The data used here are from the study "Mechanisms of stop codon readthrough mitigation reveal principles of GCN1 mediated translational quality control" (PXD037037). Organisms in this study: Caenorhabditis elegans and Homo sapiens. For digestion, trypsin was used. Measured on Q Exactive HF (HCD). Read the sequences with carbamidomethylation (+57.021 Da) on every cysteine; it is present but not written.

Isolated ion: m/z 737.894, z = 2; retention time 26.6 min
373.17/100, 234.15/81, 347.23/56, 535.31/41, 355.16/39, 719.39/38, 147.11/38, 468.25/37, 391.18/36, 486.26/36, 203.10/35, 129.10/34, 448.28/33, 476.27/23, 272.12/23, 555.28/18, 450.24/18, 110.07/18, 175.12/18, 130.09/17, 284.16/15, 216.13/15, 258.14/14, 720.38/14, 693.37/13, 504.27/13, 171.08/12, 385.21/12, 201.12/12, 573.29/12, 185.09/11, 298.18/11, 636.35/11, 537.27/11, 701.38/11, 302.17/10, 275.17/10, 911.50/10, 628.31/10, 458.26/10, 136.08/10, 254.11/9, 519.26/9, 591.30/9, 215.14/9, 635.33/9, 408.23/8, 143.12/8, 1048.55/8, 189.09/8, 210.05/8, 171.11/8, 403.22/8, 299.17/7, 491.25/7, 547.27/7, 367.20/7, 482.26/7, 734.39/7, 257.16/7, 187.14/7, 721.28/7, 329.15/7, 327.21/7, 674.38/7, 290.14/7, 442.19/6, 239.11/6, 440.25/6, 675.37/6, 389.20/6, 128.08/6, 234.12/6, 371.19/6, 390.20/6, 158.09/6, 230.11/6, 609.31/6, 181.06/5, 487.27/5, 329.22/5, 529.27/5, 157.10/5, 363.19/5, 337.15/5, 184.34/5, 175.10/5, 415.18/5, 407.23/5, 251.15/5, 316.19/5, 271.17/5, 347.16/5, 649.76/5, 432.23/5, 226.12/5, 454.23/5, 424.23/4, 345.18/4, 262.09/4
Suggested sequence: GLQQHAVIHTDQK (high)
PTMs: none | Monoisotopic mass: 1473.7688 Da | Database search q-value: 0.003 | Protein match: Zinc finger protein lsy-2 (lsy-2, Q9N5S3) | Position in protein: 92-104 | Organism: Caenorhabditis elegans | Measured neutral mass: 1473.773 Da | Order not fixed by the main ion series: G1-L2
Annotation: y3-NH3 (373.17) | y1 (147.11) | y1-H2O (129.10) | Imm-H (110.07) | y1-NH3 (130.09) | y2-NH3 (258.14) | y2 (275.17) | y8 (911.50) | y5 (628.31) | b6 (635.33) | a2 (143.12) | y9 (1048.55) | b2 (171.11) | b3 (299.17) | y4 (491.25) | b7 (734.39) | y2-H2O (257.16) | y3 (390.20)